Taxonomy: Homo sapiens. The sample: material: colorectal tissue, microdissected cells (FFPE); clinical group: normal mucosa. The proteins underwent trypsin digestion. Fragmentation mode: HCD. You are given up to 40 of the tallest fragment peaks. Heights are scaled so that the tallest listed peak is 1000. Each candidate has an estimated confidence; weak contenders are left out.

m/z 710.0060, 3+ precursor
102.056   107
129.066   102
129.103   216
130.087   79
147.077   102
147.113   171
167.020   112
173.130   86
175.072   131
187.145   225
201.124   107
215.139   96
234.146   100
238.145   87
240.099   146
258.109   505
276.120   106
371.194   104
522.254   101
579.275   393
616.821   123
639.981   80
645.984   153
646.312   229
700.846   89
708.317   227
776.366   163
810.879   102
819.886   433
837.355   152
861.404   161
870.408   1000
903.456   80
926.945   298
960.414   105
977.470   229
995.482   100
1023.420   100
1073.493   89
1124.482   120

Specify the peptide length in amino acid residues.
It has 22 residues.

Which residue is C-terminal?
Lysine, symbol K.

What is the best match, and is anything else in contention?
SSTLTSSRLATGEEEGGGSSSK (confidence 99%)

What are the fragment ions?
y1 (147.113), y2 (234.146), y6 (522.254), y7 (579.275), y8 (708.317), y9 (837.355), y11 (1023.420), y12 (1124.482), y16++ (776.366), y17++ (819.886), y18++ (870.408), y19++ (926.945), y20++ (977.470), b2 (175.072), b3 (276.120), y1-H2O (129.103), y1-NH3 (130.087), y17-H2O++ (810.879), y18-H2O++ (861.404), b3-H2O (258.109), b4-H2O (371.194), b7-H2O (646.312), a2 (147.077), internal TL-CO (187.145), internal TL (215.139), imm. E (102.056)

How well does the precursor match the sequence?
By calculation the m/z is 710.0049, which means an error of +1.6 ppm.